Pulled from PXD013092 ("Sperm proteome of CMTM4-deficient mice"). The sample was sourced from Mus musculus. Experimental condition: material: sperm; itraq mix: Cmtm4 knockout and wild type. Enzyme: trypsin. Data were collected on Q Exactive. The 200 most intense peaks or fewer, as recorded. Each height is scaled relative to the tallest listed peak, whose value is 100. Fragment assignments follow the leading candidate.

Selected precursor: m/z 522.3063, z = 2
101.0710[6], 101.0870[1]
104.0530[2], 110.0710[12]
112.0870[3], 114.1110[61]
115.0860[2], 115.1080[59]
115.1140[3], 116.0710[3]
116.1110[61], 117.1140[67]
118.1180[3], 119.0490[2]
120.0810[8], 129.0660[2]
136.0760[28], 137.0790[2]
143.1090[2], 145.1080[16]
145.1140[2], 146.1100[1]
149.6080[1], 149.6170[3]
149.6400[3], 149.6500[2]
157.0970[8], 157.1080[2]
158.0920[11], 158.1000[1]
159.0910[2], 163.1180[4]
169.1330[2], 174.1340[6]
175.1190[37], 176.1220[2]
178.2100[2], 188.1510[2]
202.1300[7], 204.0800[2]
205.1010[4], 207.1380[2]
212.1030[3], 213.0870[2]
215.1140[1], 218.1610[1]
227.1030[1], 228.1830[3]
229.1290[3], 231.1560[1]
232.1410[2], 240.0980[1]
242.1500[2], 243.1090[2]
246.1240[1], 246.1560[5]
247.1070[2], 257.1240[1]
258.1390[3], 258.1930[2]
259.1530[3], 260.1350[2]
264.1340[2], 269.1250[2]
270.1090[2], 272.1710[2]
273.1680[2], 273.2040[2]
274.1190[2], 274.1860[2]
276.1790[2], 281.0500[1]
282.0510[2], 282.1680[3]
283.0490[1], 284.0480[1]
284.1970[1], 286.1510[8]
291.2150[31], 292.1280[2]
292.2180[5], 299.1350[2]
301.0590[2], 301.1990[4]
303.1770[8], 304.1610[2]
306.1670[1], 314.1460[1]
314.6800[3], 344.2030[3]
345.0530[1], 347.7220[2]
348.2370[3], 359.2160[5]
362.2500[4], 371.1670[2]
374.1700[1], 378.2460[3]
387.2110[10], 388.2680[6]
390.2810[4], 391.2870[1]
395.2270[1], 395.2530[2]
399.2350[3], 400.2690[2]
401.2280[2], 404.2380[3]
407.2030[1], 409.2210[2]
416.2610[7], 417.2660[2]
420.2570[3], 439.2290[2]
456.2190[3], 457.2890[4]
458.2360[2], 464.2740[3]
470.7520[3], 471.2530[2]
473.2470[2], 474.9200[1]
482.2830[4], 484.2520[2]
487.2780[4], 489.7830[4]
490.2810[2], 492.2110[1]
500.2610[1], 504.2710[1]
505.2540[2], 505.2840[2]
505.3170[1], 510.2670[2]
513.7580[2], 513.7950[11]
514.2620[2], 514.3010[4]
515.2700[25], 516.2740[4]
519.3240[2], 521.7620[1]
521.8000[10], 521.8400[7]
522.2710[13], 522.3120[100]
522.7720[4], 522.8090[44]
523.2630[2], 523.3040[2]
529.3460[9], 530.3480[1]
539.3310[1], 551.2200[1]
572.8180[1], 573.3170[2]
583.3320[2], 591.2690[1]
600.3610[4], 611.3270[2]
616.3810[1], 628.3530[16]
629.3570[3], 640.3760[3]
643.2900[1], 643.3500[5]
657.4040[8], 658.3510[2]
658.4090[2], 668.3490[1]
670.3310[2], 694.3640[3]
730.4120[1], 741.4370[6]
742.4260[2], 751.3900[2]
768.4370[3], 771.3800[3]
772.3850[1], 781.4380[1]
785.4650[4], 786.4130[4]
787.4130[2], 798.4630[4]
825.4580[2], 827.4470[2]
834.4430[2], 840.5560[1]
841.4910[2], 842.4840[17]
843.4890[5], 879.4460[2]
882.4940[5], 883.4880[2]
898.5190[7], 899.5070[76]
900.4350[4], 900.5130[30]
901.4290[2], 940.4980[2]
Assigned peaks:
175.1190,y1 +R
246.1560,y2 +A
303.1770,y3 +G
416.2610,y4 +L
529.3460,y5 +L
657.4040,y6 +Q
785.4650,y7 +Q
842.4840,y8 +G
202.1300,b1 +[iTRAQ4plex]-G
259.1530,b2 +G
387.2110,b3 +Q
515.2700,b4 +Q
628.3530,b5 +L
741.4370,b6 +L
798.4630,b7 +G
157.1080,y1-H2O
158.0920,y1-NH3
229.1290,y2-NH3
286.1510,y3-NH3
399.2350,y4-NH3
640.3760,y6-NH3
768.4370,y7-NH3
825.4580,y8-NH3
611.3270,b5-NH3
781.4380,b7-NH3
174.1340,a1
231.1560,a2
359.2160,a3
487.2780,a4
600.3610,a5
513.7950,parent-NH3(2+)
242.1500,int. LGA
284.1970,int. LLG
314.1460,int. GQQ
101.0710,immonium Q
112.0870,immonium R-NH3
145.1080,cleaved tag
114.1110,tag reporter
115.1080,tag reporter
115.1140,tag reporter
116.1110,tag reporter
117.1140,tag reporter
118.1180,tag reporter isotope
146.1100,cleaved tag isotope
176.1220,y1 isotope
417.2660,y4 isotope
514.3010,parent-NH3(2+) isotope
516.2740,b4 isotope
530.3480,y5 isotope
629.3570,b5 isotope
658.4090,y6 isotope
843.4890,y8 isotope
Sequences that fit:
1) [iTRAQ4plex]-GGQQLLGAR [99%]
Modified residues: an iTRAQ 4-plex tag on the N-terminus
Elemental formula: C41[13C]3H78N15[15N]O13
Error: -2.4 ppm
Share of listed intensity explained: 45%
Cleavages seen: 8 of 8
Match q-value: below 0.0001
Protein match: Sialoadhesin (Siglec1, Q62230)
Location: 1120-1128
Species: Mus musculus
Neutral mass: 1042.598 Da
Residues whose order the peaks leave open: none